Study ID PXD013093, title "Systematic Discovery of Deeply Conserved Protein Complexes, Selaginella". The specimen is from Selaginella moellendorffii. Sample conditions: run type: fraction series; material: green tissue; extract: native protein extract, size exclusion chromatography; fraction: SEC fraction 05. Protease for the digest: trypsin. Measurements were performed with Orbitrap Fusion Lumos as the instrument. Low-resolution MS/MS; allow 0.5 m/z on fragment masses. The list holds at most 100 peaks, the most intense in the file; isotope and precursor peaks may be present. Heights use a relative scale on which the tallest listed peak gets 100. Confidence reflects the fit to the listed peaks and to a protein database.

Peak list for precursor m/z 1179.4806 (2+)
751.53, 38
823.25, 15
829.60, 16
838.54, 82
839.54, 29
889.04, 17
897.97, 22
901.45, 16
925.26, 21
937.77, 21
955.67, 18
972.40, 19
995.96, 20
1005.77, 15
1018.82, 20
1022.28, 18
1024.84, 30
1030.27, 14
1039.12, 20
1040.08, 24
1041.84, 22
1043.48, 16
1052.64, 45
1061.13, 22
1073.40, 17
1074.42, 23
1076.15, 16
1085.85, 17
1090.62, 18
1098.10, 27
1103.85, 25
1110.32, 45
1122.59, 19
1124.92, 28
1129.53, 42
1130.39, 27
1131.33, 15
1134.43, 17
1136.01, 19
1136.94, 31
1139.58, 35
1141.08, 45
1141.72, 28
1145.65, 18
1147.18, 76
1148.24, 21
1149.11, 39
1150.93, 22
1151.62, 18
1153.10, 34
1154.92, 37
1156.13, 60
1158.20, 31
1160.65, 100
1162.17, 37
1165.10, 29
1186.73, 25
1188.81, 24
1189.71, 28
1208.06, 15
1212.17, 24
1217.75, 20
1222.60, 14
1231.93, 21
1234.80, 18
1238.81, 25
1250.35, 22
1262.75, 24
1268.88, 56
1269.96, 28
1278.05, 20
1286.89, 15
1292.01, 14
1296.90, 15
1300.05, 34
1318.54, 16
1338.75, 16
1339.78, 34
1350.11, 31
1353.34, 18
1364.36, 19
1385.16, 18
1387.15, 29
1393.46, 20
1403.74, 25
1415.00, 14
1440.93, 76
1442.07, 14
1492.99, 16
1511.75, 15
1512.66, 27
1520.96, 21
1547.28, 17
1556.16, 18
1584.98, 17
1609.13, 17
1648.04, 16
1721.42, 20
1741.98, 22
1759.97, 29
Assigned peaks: y7 = 751.53, y8 +S = 838.54, y10 +DV = 1052.64, y12 +SE = 1268.88, y13 +A = 1339.78, y14 +T = 1440.93, y17 +DGE = 1741.98, y20(2+) +GED = 1022.28, b11 = 1090.62, b14-H2O = 1403.74, y8 M+1 = 839.54, y12 M+1 = 1269.96, y14 M+1 = 1442.07
Best hit: VSEGEDDGETASEDVSGGDEAFR - 99%
Modifications: none
Elemental formula: C93H140N26O46
Calculated mass: 2356.9415 Da
Cleavages seen: 8 of 22
Measured neutral mass: 2356.947 Da